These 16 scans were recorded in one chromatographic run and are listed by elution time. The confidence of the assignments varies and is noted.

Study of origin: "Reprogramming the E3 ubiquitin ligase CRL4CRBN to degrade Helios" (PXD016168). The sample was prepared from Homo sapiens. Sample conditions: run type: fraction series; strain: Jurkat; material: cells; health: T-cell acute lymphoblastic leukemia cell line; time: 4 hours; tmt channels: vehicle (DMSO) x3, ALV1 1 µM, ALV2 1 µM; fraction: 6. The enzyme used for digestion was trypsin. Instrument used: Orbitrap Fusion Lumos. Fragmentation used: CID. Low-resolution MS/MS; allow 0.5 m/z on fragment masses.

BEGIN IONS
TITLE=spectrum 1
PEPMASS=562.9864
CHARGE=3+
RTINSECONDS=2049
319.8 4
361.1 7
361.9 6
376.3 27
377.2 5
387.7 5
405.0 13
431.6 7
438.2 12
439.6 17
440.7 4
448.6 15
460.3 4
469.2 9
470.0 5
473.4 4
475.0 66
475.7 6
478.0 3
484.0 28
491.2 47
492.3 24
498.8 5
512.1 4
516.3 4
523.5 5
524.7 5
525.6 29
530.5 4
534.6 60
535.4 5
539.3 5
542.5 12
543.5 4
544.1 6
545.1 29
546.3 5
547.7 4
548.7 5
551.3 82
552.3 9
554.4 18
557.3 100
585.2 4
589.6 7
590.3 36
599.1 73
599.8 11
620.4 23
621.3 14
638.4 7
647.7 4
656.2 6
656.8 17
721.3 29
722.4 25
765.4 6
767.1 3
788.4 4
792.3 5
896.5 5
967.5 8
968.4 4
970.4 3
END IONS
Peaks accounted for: y1 at 376.3 | y1 isotope at 377.2 | b6++ at 405.0 | b7++ at 448.6 | y7++ at 469.2 | b8-H2O++ at 475.0 | b8++ at 484.0 | y2 at 491.2 | y8++ or b9-H2O++ at 525.6 | b9++ at 534.6 | a3 at 539.3 | p-H2O+++ at 557.3 | b10++ at 599.1 | y3 at 620.4 | b4 at 638.4 | b11++ at 656.8 | y4 at 721.3 | y5 at 792.3
Call: [TMT6plex]-HSLALGSATEDK[TMT6plex]
Probability correct: 99%
Elemental formula: C67[13C]8H125N17[15N]2O24; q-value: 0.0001; Organism: Homo sapiens

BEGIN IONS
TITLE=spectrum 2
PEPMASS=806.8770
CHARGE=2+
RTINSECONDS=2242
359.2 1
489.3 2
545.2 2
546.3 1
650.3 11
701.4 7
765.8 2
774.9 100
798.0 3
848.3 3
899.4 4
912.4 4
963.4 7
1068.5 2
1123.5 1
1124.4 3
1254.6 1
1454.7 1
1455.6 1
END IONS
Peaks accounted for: b1 at 359.2 | y5 at 650.3 | b5 at 701.4 | p-H2O++ at 798.0 | b6 at 848.3 | y7 at 912.4 | b7 at 963.4 | y9-NH3 at 1123.5
Call: [TMT6plex]-EGGIDM[Oxidation]DAFQER
Probability correct: 90%
Elemental formula: C64[13C]4H106N17[15N]O25S; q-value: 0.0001; Organism: Homo sapiens

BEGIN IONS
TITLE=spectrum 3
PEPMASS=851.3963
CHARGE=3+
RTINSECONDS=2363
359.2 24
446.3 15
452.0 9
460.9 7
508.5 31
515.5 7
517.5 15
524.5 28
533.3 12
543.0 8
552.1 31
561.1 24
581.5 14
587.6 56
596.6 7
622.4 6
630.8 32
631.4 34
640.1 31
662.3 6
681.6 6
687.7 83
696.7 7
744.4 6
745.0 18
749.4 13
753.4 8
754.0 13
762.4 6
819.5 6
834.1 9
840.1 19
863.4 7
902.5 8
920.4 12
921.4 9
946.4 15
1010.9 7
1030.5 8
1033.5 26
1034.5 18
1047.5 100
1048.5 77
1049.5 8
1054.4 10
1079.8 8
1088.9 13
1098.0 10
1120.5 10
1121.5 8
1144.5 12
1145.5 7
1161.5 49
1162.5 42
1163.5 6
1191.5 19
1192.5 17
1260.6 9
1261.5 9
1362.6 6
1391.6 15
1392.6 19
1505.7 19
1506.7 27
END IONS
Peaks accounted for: y3 or b1 at 359.2 | y4 at 446.3 | b6++ at 460.9 | b7++ at 517.5 | y10++ at 524.5 | y5 at 533.3 | y11++ at 581.5 | b10++ at 640.1 | y6 at 662.3 | y13++ at 681.6 | b11-H2O++ at 687.7 | y7 at 749.4 | b12++ at 753.4 | b4 at 762.4 | b5 at 819.5 | y8 at 863.4 | b15++ or b6-H2O at 902.5 | b6 at 920.4 | b6 isotope at 921.4 | b16++ at 946.4 | y10-NH3 at 1030.5 | b7 at 1033.5 | b7 isotope at 1034.5 | y10 at 1047.5 | y10 isotope at 1048.5 | b18++ at 1054.4 | y21++ or b19++ at 1098.0 | b8 at 1120.5 | b8 isotope at 1121.5 | y11-NH3 at 1144.5 | y11-NH3 isotope at 1145.5 | y11 at 1161.5 | y11 isotope at 1162.5 | b9 at 1191.5 | b9 isotope at 1192.5 | b10-H2O at 1260.6 | b11 at 1391.6 | b12 at 1505.7
Call: [TMT6plex]-EC[Carbamidomethyl]DQGTLSASLNPSNSESSPSR
Probability correct: 99%
Elemental formula: C98[13C]4H167N30[15N]O43S; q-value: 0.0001; Organism: Homo sapiens

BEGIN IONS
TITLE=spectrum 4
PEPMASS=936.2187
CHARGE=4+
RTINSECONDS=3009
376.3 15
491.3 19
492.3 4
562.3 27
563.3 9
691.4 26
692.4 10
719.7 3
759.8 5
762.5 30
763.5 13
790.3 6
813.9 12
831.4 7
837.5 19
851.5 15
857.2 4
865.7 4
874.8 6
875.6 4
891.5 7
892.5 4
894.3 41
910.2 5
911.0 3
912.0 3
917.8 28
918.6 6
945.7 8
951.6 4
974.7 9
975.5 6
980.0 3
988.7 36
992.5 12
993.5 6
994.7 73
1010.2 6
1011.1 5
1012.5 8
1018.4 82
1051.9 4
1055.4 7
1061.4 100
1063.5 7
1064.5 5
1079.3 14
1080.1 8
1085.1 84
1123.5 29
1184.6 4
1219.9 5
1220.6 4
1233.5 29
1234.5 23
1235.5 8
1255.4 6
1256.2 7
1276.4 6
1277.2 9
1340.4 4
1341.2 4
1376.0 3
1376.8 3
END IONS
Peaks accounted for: y1 at 376.3 | y2 at 491.3 | y2 isotope at 492.3 | y3 at 562.3 | y3 isotope at 563.3 | y4 at 691.4 | y4 isotope at 692.4 | y5 at 762.5 | y5 isotope at 763.5 | b16++ or b24+++ at 813.9 | b25+++ at 851.5 | y6 at 891.5 | y6 isotope at 892.5 | b27+++ at 917.8 | y7 at 992.5 | y7 isotope at 993.5 | b9 at 1061.4 | y8 at 1063.5 | y8 isotope at 1064.5 | b21++ at 1079.3 | b11 at 1233.5 | b11 isotope at 1234.5 | y23++ at 1255.4 | y25++ at 1341.2
Call: [TMT6plex]-DSASQGTGQGDPGPAAGHHAQPLALQATEAEADK[TMT6plex]
Probability correct: 99%
Elemental formula: C151[13C]8H251N45[15N]2O57; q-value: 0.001; Organism: Homo sapiens

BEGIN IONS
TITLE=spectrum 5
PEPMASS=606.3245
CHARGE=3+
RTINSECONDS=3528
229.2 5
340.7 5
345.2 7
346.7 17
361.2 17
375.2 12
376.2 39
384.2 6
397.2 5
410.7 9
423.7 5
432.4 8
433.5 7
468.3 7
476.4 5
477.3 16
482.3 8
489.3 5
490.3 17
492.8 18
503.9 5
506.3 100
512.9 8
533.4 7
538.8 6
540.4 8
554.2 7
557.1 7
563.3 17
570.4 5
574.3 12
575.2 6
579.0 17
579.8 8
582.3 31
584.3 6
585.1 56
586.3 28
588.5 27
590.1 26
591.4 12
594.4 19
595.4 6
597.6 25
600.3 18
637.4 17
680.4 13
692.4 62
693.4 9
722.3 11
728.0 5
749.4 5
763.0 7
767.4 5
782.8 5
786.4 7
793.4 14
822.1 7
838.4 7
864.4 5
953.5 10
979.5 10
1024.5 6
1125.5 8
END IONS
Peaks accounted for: y2-NH3 at 229.2 | y3 at 345.2 | y6++ at 346.7 | y7++ at 397.2 | b7-H2O++ at 468.3 | b2 at 476.4 | b7++ at 477.3 | y4 at 482.3 | y9++ at 490.3 | b8-H2O++ at 503.9 | b8++ at 512.9 | b3 at 533.4 | b9-H2O++ at 554.2 | b9++ at 563.3 | p-H2O+++ at 600.3 | b4 at 680.4 | y6 at 692.4 | y6 isotope at 693.4 | b5-H2O at 749.4 | b5 at 767.4 | b13++ at 786.4 | y7 at 793.4 | b14++ at 822.1 | b6 at 838.4 | y8 at 864.4 | b7 at 953.5 | y9 at 979.5 | b8 at 1024.5 | b9 at 1125.5
Call: [TMT6plex]-FVGM[Oxidation]SADATPLHVAR
Probability correct: 99%
Elemental formula: C77[13C]4H130N21[15N]O23S; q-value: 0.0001; Organism: Homo sapiens

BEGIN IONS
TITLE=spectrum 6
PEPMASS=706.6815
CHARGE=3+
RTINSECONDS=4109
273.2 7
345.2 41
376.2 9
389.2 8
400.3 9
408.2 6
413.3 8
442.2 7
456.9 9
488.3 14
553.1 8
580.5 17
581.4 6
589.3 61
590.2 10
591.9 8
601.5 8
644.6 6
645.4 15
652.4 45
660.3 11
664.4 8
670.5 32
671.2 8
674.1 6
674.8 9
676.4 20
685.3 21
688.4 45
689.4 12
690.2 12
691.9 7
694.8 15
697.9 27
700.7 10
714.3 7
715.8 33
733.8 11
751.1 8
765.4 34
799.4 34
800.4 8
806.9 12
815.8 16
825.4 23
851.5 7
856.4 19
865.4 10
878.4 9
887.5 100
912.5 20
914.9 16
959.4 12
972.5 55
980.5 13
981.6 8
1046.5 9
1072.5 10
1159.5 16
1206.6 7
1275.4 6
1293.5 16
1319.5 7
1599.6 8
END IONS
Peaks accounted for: y2-NH3 at 273.2 | b1 at 345.2 | y3 at 389.2 | b5++ at 400.3 | y7++ at 413.3 | b2 at 442.2 | y8++ at 456.9 | y4 at 488.3 | y10++ at 580.5 | y5 at 589.3 | y5 isotope at 590.2 | y15+++ at 591.9 | b4 at 652.4 | y11++ at 660.3 | y6 at 688.4 | y6 isotope at 689.4 | p-H2O+++ at 700.7 | b10++ at 715.8 | y12++ at 733.8 | b11++ at 765.4 | b5 at 799.4 | b5 isotope at 800.4 | b12-H2O++ at 806.9 | b12++ at 815.8 | y7 at 825.4 | b13-H2O++ at 856.4 | b13++ at 865.4 | y15-H2O++ at 878.4 | y15++ at 887.5 | y8 at 912.5 | b14++ at 914.9 | b6 at 959.4 | b15++ at 972.5 | b7 at 1046.5 | y9 at 1072.5 | y10 at 1159.5 | b8 at 1206.6 | b9 at 1293.5 | y11 at 1319.5
Call: [TMT6plex]-DPPLFC[Carbamidomethyl]SC[Carbamidomethyl]SHVTVVDR
Probability correct: 99%
Elemental formula: C88[13C]4H145N24[15N]O28S2; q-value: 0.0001; Organism: Homo sapiens

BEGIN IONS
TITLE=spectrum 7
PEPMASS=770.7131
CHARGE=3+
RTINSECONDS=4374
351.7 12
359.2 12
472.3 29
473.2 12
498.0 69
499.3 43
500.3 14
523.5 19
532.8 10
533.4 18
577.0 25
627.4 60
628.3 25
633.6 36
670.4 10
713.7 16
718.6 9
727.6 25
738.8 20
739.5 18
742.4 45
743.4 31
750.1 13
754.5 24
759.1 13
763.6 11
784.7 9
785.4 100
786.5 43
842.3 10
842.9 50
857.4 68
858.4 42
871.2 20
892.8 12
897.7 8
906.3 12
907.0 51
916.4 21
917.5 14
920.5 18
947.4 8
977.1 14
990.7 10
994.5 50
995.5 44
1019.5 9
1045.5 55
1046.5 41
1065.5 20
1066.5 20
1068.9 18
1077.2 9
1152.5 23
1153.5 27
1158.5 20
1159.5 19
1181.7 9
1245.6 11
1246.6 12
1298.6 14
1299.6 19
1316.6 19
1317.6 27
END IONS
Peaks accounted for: b1 at 359.2 | b2 at 472.3 | b2 isotope at 473.2 | y10++ at 498.0 | y5 at 499.3 | y5 isotope at 500.3 | y11++ at 533.4 | y12++ at 577.0 | y7 at 627.4 | y7 isotope at 628.3 | y13++ at 633.6 | b4 at 670.4 | b11-H2O++ at 718.6 | b11++ at 727.6 | y8 at 742.4 | y15-H2O++ at 754.5 | y15++ at 763.6 | b5 at 785.4 | b5 isotope at 786.5 | b13++ at 842.3 | y9 at 857.4 | y9 isotope at 858.4 | b14++ or y17++ at 871.2 | b15++ at 906.3 | b6 at 916.4 | b6 isotope at 917.5 | b17++ at 990.7 | y10 at 994.5 | b7 at 1045.5 | b7 isotope at 1046.5 | y11 at 1065.5 | y12 at 1152.5 | b8 at 1158.5 | b9 at 1245.6 | b10-H2O at 1298.6 | b10 at 1316.6
Call: [TMT6plex]-ELPTDMELSAHDDGAPAGVR
Probability correct: 99%
Elemental formula: C94[13C]4H157N26[15N]O35S; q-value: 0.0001; Organism: Homo sapiens

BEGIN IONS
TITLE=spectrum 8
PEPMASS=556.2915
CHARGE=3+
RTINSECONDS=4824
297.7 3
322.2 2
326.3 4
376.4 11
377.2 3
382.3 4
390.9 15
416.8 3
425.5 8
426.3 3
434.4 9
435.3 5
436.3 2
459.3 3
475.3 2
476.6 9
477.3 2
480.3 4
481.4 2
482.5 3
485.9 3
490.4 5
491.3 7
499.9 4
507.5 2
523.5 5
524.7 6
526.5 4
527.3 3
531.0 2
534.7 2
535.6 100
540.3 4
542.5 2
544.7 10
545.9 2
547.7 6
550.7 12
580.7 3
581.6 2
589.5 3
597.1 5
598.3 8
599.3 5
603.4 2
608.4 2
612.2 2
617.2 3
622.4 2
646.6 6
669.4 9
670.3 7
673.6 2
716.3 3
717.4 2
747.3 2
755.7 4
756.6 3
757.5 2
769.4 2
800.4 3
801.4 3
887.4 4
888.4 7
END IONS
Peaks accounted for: b5++ at 390.9 | b6++ at 434.4 | b2 at 480.3 | b2 isotope at 481.4 | b8++ at 535.6 | p-H2O+++ at 550.7 | y4 at 598.3 | y5 at 669.4 | y6 at 800.4 | y7 at 887.4
Call: [TMT6plex]-IHNGESMAYLFR
Probability correct: 99%
Elemental formula: C72[13C]4H116N19[15N]O20S; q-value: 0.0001; Organism: Homo sapiens

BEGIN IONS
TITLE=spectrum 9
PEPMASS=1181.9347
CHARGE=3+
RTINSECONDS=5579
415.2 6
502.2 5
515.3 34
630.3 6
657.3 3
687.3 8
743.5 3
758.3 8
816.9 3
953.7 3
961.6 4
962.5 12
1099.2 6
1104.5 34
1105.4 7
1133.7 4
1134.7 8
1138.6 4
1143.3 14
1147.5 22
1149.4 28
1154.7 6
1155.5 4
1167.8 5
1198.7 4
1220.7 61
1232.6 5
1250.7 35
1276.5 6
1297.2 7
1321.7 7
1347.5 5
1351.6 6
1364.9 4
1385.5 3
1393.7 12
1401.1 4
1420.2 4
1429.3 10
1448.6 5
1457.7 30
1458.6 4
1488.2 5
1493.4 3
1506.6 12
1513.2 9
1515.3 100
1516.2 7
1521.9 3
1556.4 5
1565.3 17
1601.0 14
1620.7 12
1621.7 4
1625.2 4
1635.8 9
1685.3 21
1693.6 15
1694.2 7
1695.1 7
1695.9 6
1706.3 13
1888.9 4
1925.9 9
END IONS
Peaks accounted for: b2 at 415.2 | b3 at 502.2 | y4 at 515.3 | b5 at 687.3 | y6 at 743.5 | b6 at 758.3 | y18++ at 962.5 | y21++ at 1099.2 | b10 at 1104.5 | b10 isotope at 1105.4 | y22++ at 1134.7 | b23-H2O++ at 1138.6 | b23++ at 1147.5 | y24++ at 1220.7 | y11 at 1250.7 | b12 at 1276.5 | y26++ at 1321.7 | b13 at 1347.5 | b27++ at 1351.6 | y28++ at 1393.7 | b28++ at 1401.1 | y29-H2O++ at 1420.2 | y29++ at 1429.3 | y30++ or b29++ at 1457.7 | b30-NH3++ or b30-H2O++ at 1506.6 | y31-NH3++ or y31-H2O++ at 1513.2 | b30++ at 1515.3 | y31++ at 1521.9 | y32-H2O++ at 1556.4 | y32++ at 1565.3 | y33++ at 1601.0 | b16 at 1620.7 | b16 isotope at 1621.7 | b32++ at 1635.8 | b33++ at 1685.3
Call: [TMT6plex]-NASQGAGSSDTAASGESTGSGQRPPTIVLDLQVR
Probability correct: 99%
Elemental formula: C142[13C]4H244N45[15N]O56; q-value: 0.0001; Organism: Homo sapiens

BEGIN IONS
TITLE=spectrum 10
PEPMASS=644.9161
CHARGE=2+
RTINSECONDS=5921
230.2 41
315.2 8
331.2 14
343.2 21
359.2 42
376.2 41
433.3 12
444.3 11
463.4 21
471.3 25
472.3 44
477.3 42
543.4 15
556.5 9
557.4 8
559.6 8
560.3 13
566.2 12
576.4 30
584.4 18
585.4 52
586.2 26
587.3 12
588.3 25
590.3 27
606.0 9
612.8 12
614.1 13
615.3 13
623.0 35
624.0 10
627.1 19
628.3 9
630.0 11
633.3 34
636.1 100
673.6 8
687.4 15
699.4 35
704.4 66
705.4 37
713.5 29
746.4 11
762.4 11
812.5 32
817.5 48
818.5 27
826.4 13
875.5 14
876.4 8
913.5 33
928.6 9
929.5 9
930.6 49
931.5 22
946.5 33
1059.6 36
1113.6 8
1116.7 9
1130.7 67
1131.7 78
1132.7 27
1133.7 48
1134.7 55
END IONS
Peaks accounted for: a1 at 331.2 | b1 at 359.2 | y1 at 376.2 | a2 at 444.3 | b2 at 472.3 | y2 at 477.3 | b3 at 585.4 | b3 isotope at 586.2 | y3 at 590.3 | p-H2O++ at 636.1 | y4-NH3 at 687.4 | b4 at 699.4 | y4 at 704.4 | y4 isotope at 705.4 | b5 at 812.5 | y5 at 817.5 | y5 isotope at 818.5 | b6 at 913.5 | y6 at 930.6 | y6 isotope at 931.5
Call: [TMT6plex]-ELLNLTK[TMT6plex]
Probability correct: 95%
Alternative assignments: [TMT6plex]-ELLQLSK[TMT6plex] (5%)
Elemental formula: C53[13C]8H107N11[15N]2O16; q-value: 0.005; Organism: Homo sapiens

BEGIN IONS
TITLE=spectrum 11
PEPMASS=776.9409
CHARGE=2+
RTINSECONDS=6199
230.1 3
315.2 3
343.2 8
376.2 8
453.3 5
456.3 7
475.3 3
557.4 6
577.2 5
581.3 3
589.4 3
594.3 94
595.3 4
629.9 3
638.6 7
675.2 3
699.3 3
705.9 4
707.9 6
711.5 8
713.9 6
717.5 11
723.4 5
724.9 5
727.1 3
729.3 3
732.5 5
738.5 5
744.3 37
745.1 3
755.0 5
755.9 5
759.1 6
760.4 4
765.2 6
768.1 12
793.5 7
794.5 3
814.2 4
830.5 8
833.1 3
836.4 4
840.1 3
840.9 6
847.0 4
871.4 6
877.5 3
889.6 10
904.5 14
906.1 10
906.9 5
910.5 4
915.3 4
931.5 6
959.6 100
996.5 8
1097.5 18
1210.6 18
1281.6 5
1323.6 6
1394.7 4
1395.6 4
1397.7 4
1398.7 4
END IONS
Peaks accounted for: a1 at 315.2 | b1 at 343.2 | b2 at 456.3 | b3 at 557.4 | y5-NH3 at 577.2 | y5 at 594.3 | y5 isotope at 595.3 | b4-H2O at 699.3 | b4 at 717.5 | y6 at 723.4 | p-H2O++ at 768.1 | b5 at 830.5 | y7 at 836.4 | a6 at 931.5 | b6 at 959.6 | y8 at 996.5 | y9 at 1097.5 | y10 at 1210.6 | b9 at 1281.6
Call: [TMT6plex]-LLTC[Carbamidomethyl]IEPPQPR
Probability correct: 99%
Elemental formula: C66[13C]4H118N17[15N]O19S; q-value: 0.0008; Organism: Homo sapiens

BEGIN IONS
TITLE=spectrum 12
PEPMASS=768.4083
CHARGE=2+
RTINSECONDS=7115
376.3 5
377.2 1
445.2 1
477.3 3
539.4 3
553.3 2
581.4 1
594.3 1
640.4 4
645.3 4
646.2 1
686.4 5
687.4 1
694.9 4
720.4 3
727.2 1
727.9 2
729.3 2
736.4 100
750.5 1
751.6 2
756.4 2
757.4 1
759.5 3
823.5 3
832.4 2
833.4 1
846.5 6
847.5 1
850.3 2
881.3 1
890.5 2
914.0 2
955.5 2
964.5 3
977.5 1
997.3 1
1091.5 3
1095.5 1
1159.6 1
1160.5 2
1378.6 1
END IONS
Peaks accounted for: y1 at 376.3 | y5 at 751.6 | p-H2O++ at 759.5 | b9 at 1160.5
Call: [TMT6plex]-FGFGFGNGM[Oxidation]K[TMT6plex]
Probability correct: 90%
Elemental formula: C66[13C]8H108N14[15N]2O17S; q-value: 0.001; Organism: Homo sapiens

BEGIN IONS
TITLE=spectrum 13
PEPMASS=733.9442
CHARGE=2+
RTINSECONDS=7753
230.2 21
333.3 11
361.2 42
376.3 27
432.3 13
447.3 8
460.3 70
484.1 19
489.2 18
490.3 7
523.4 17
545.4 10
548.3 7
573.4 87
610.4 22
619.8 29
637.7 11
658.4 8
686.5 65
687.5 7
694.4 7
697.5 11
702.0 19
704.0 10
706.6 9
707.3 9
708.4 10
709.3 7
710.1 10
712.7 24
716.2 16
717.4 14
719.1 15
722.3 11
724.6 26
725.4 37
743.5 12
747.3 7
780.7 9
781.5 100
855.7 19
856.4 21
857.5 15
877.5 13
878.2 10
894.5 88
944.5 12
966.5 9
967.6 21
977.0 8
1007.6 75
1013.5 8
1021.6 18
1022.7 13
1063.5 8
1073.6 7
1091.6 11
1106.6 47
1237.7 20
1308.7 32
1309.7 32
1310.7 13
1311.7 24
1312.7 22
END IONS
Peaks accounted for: a1 at 333.3 | b1 at 361.2 | y1 at 376.3 | a2 at 432.3 | b2 at 460.3 | y2 at 523.4 | a3 at 545.4 | b3 at 573.4 | y3 at 610.4 | a4 at 658.4 | b4 at 686.5 | b4 isotope at 687.5 | b5 at 743.5 | y5 at 781.5 | y6-NH3 at 877.5 | y6 at 894.5 | b7 at 944.5 | y7 at 1007.6 | b8-H2O at 1073.6 | b8 at 1091.6 | y8 at 1106.6
Call: [TMT6plex]-MVIIGNSFK[TMT6plex]
Probability correct: 99%
Elemental formula: C62[13C]8H117N13[15N]2O16S; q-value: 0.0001; Organism: Homo sapiens

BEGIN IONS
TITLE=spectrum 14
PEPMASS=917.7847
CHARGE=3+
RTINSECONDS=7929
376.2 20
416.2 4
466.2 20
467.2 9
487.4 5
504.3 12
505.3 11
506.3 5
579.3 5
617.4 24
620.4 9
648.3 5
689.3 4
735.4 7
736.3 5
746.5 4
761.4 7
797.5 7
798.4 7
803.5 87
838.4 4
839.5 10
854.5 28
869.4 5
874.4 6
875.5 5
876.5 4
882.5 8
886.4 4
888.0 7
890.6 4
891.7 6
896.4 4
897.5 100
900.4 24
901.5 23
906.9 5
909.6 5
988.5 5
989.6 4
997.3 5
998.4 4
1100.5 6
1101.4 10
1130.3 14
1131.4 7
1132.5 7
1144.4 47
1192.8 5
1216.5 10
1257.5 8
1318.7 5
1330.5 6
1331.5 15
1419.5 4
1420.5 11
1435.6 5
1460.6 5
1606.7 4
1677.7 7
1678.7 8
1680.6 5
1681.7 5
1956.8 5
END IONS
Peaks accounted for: y4 at 466.2 | a4 or y17-H2O+++ at 620.4 | b4 at 648.3 | b5 at 761.4 | y7 at 797.5 | b15++ at 854.5 | y16++ at 882.5 | b16++ at 897.5 | b8 at 988.5
Call: [TMT6plex]-EAFALGGLSC[Carbamidomethyl]AGAWSSC[Carbamidomethyl]PPHPPPR
Probability correct: 90%
Elemental formula: C119[13C]4H184N33[15N]O34S2; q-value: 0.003; Organism: Homo sapiens

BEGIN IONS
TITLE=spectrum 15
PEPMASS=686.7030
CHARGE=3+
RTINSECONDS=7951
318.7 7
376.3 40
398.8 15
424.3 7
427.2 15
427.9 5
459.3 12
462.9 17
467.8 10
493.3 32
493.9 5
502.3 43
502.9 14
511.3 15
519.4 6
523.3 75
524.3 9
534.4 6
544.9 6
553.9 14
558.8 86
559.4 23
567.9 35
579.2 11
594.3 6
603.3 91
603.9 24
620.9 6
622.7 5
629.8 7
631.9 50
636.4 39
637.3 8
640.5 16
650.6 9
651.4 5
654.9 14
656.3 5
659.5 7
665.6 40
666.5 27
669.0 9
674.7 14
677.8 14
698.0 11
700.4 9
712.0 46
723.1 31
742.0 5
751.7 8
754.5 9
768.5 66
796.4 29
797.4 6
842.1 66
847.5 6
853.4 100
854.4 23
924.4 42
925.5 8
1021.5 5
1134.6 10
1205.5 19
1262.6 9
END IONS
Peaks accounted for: y3++ at 318.7 | y1 at 376.3 | y4++ at 398.8 | y5++ at 427.2 | y6++ at 462.9 | b6++ at 467.8 | b7-H2O++ at 502.3 | b7++ at 511.3 | y7++ at 519.4 | y2 at 523.3 | y2 isotope at 524.3 | y8-H2O++ at 553.9 | b8-H2O++ at 558.8 | b8++ at 567.9 | b9-H2O++ at 594.3 | b9++ at 603.3 | b10-H2O++ at 622.7 | b10++ at 631.9 | y3 at 636.4 | y3 isotope at 637.3 | b4 at 700.4 | b11++ at 712.0 | b12++ at 768.5 | y4 at 796.4 | y4 isotope at 797.4 | b13++ at 842.1 | b5 at 847.5 | y5 at 853.4 | y5 isotope at 854.4 | y6 at 924.4 | y6 isotope at 925.5 | b7 at 1021.5 | b8 at 1134.6 | b9 at 1205.5 | b10 at 1262.6
Call: [TMT6plex]-HGYIFSSLAGC[Carbamidomethyl]LM[Oxidation]K[TMT6plex]
Probability correct: 99%
Elemental formula: C87[13C]8H150N20[15N]2O24S2; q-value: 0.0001; Organism: Homo sapiens

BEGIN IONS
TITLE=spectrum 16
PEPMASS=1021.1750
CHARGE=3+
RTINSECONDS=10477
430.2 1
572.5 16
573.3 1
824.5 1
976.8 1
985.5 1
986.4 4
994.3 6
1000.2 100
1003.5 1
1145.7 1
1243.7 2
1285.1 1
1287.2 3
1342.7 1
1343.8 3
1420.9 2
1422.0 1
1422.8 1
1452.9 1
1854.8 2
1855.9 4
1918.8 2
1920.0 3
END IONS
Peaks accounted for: y4 at 430.2 | y11++ at 572.5 | y19-NH3++ at 994.3 | b16 at 1918.8
Call: [TMT6plex]-M[Oxidation]LSGGFGYSPFLSITDGNMPGTRPASR
Probability correct: 60%